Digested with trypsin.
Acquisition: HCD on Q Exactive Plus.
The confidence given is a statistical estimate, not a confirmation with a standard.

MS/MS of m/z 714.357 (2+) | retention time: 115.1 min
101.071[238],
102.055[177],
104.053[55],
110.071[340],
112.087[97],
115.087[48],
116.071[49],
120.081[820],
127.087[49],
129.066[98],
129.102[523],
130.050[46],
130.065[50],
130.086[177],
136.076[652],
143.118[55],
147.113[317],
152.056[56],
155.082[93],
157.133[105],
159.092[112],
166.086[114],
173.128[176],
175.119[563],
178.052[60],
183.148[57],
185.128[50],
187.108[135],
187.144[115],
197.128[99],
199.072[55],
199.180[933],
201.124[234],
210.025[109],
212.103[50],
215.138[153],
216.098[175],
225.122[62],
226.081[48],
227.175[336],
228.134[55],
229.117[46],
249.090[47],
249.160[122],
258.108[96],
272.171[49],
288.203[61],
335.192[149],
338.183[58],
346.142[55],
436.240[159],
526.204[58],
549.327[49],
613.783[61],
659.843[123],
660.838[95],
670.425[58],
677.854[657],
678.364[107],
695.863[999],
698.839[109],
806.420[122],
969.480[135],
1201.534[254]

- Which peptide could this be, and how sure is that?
  LLCEYQELTSTK
Probability: 0.99

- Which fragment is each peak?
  {"101.071": "imm. Q", "102.055": "imm. E", "129.102": "y1-H2O", "130.086": "y1-NH3", "136.076": "imm. Y", "147.113": "y1", "199.180": "a2", "227.175": "b2", "335.192": "y3", "346.142": "internal-LCE", "436.240": "y4", "549.327": "y5", "678.364": "y6", "806.420": "y7", "969.480": "y8", "1201.534": "y10"}

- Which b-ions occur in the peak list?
  b2.